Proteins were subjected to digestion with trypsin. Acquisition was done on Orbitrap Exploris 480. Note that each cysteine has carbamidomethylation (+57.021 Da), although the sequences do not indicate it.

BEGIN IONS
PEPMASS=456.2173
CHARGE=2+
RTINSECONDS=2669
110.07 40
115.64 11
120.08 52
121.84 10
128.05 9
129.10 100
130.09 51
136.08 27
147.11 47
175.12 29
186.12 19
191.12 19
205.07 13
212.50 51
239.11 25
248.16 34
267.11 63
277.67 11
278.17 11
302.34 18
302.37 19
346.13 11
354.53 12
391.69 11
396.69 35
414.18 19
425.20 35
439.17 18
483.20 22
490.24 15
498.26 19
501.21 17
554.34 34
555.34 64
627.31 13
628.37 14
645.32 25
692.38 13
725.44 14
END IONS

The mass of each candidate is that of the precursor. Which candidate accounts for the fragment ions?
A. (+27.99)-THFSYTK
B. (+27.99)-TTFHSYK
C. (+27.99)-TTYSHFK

The answer is A, (+27.99)-THFSYTK.

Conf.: highly likely
Could also be: T(+27.99)HFSYTK (less likely)
Peak annotations (top candidate):
110.07 immonium H
120.08 immonium F
129.10 y1-H2O
130.09 y1-NH3
136.08 immonium Y
147.11 y1
239.11 a2
248.16 y2
267.11 b2
391.69 y6 2+
414.18 b3
483.20 b4-H2O
498.26 y4
501.21 b4
645.32 y5